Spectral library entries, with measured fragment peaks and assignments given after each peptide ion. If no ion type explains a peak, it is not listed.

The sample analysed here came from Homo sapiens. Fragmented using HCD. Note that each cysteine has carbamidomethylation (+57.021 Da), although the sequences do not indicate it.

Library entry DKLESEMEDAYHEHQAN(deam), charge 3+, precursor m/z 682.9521
110.072 34 H immonium
134.045 18 y1
136.077 28 Y immonium
215.141 20 internal LE-CO
217.083 19 internal ES
226.120 100 b2-H2O
243.135 16 internal LE
244.131 31 b2
249.099 19 internal HE-H2O
261.092 16 internal EM
266.126 17 internal HQ
267.111 19 internal HE
315.132 23 y3-H2O
328.115 17 internal ESE-H2O
339.205 42 b3-H2O
346.126 11 internal ESE
357.216 35 b3
376.119 14 internal MED
377.160 11 internal EHQ-H2O
395.170 12 internal EHQ
470.203 19 y4
486.256 12 b4
599.242 12 y5
736.302 27 y6
881.354 12 y7-H2O
882.350 16 y7-NH3
899.379 21 y7
970.404 12 y8
1085.439 18 y9
Conf.: highly likely
Runners-up: DKLESEMEDAYHEHQ(deam)AN - less likely

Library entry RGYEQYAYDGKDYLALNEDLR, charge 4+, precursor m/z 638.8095
136.076 83 Y immonium
175.119 18 y1
279.098 10 internal YD
288.203 91 y2
377.194 9 b3
403.230 16 y3
506.236 28 b4
532.273 23 y4
606.302 8 a5
629.290 17 y5-NH3
634.295 76 b5
646.316 100 y5
714.811 7 b12-H2O 2+
715.312 8 b12-NH3 2+
723.817 33 b12 2+
759.404 40 y6
769.360 17 a6
797.356 44 b6
805.349 23 b13 2+
830.437 39 y7
840.403 12 a7
842.910 11 y14 2+
868.395 40 b7
943.525 11 y8
1031.460 21 b8
1106.591 8 y9
1146.487 22 b9
1203.512 8 b10
Conf.: almost certain